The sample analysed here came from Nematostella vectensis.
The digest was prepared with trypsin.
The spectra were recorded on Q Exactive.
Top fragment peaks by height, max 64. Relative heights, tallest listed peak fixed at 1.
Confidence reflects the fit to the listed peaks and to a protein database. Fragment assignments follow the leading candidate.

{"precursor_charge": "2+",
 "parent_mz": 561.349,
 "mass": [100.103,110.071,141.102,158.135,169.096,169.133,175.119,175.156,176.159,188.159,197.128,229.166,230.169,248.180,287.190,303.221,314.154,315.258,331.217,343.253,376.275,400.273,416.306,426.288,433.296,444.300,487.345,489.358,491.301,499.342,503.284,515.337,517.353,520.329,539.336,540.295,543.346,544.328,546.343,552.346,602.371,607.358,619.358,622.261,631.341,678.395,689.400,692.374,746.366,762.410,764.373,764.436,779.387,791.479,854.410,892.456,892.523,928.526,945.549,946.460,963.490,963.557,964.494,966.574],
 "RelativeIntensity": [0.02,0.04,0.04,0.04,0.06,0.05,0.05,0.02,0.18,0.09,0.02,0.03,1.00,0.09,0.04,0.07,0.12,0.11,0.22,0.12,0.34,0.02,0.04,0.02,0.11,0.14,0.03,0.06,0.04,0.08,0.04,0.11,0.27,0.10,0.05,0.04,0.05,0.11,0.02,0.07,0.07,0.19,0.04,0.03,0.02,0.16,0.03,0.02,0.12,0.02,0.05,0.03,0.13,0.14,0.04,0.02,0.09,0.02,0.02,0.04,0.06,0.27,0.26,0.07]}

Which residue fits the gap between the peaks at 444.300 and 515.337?
The gap is 71.037, which matches alanine (A), residue mass 71.037.

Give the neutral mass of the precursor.
1120.683 Da, which is the difference m/z − 1.00728 multiplied by 2.

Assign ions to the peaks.
y1+ +K[TMT6plex]	376.275
y2+ +G	433.296
y3+ +S	520.329
y4+ +S	607.358
y5+ +A	678.395
y6+ +L	791.479
b1+ +[TMT6plex]-T	331.217
b2+ +L	444.300
b3+ +A	515.337
b4+ +S	602.371
b5+ +S	689.400
b2-H2O+	426.288
a1+	303.221
a2+	416.306
a3+	487.345
prec-H2O++	552.346
tag ion	230.169

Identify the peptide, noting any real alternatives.
[TMT6plex]-TLASSGK[TMT6plex]
Certainty: 99%
Competing matches: nothing close

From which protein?
Cilia- and flagella-associated protein 299 (NEMVEDRAFT_v1g227643, A7T0C7), residues 81 to 87; it is shared, with other genes numbering 1.